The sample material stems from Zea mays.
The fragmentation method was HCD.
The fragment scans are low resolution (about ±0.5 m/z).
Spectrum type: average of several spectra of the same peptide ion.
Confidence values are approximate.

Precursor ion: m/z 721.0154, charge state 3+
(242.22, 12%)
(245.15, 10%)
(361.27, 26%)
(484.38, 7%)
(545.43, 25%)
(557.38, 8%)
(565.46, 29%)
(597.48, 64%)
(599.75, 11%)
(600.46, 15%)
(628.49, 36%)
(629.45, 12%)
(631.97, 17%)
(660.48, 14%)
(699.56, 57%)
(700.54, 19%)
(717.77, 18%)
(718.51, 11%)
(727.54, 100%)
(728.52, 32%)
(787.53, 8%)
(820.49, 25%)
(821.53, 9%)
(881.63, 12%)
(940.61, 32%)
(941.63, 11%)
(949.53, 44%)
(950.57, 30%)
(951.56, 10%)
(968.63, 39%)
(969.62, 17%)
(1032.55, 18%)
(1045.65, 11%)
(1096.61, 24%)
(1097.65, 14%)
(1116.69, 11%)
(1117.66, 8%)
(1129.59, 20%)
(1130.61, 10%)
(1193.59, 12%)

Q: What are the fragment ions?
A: y2 or b3 361.27; b10²⁺ 484.38; y4 545.43; b5 557.38; y9²⁺ 597.48; a6 600.46; b6 628.49; b6+i 629.45; y10-H2O²⁺ 631.97; y5 660.48; a7 699.56; y12²⁺ 717.77; b7 727.54; b7+i 728.52; y6 820.49; y6+i 821.53; b9 881.63; y7 949.53; y7+i 950.57; b10 968.63; b10+i 969.62; y8 1096.61; y8+i 1097.65; y9 1193.59

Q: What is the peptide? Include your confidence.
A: FGRPVAVPGSPM[Oxidation]EC[Carbamidomethyl]DLAWR 99%

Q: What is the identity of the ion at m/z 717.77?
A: That's y12²⁺ at m/z 717.77, in other words the last 12 residues (PGSPMECDLAWR), charge 2+.